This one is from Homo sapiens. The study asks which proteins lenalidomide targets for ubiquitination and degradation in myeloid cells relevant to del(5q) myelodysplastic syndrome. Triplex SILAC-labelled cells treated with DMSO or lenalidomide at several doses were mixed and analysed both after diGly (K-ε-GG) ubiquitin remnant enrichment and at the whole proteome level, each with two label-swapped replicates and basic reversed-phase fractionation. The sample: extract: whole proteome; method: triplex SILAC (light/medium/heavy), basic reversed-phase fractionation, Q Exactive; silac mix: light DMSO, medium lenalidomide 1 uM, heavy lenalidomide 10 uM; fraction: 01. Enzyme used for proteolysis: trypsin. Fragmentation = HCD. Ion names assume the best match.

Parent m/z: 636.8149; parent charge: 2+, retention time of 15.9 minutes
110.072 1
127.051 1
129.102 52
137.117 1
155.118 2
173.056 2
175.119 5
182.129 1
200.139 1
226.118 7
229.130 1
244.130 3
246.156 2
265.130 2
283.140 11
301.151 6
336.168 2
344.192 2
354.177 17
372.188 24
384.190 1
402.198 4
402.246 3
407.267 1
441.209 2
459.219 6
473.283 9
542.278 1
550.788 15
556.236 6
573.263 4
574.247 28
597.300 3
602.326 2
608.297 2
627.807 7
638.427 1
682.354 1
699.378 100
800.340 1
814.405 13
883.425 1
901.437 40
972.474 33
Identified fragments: 175.119 y1 +R, 246.156 y2 +A, 402.246 y4 +GV, 473.283 y5 +A, 602.326 y6 +E, 699.378 y7 +P, 814.405 y8 +D, 901.437 y9 +S, 972.474 y10 +A, 550.788 y11^2 +K, 608.297 y12^2 +D, 173.056 b2 +GD, 301.151 b3 +K, 372.188 b4 +A, 459.219 b5 +S, 574.247 b6 +D, 800.340 b8 +PE, 229.130 y2-17, 682.354 y7-17, 883.425 y9-18, 542.278 y11-17^2, 283.140 b3-18, 354.177 b4-18, 441.209 b5-18, 556.236 b6-18, 344.192 a4, 627.807 precursor-18^2, 200.139 internal KA, 244.130 internal DK, 402.198 internal DKAS
Top hit: GDKASDPEAGVAR
Confidence in the match: 0.99
Other contenders: none close
PTMs: none; Monoisotopic mass: 1271.6106 Da; Matched intensity: 82%; Species: Homo sapiens; Neutral mass: 1271.615 Da